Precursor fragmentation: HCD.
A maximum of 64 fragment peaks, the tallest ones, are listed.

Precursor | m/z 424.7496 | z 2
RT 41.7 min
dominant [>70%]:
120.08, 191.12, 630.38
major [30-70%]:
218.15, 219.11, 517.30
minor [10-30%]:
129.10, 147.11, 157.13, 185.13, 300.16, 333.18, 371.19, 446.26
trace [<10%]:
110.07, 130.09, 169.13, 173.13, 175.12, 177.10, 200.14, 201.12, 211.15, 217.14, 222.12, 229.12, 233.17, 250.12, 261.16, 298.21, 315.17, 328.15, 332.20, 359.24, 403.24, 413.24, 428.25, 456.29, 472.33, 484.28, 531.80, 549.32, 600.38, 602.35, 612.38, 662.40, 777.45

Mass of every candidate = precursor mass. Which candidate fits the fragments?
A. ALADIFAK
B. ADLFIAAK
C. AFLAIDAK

Answer: C (AFLAIDAK).

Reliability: firm, 99%
Peak annotations: 120.08 = imm. F; 129.10 = y1-H2O; 130.09 = y1-NH3; 147.11 = y1; 157.13 = LA-CO internal; 185.13 = LA internal; 191.12 = a2; 200.14 = y2-H2O; 201.12 = y2-NH3; 218.15 = y2; 219.11 = b2; 229.12 = ID internal; 233.17 = FL-CO internal; 261.16 = FL internal; 298.21 = LAI internal; 300.16 = AID internal; 315.17 = y3-H2O; 332.20 = b3; 333.18 = y3; 371.19 = AIDA internal; 403.24 = b4; 413.24 = LAID internal; 428.25 = y4-H2O; 446.26 = y4; 517.30 = y5; 612.38 = y6-H2O; 630.38 = y6; 777.45 = y7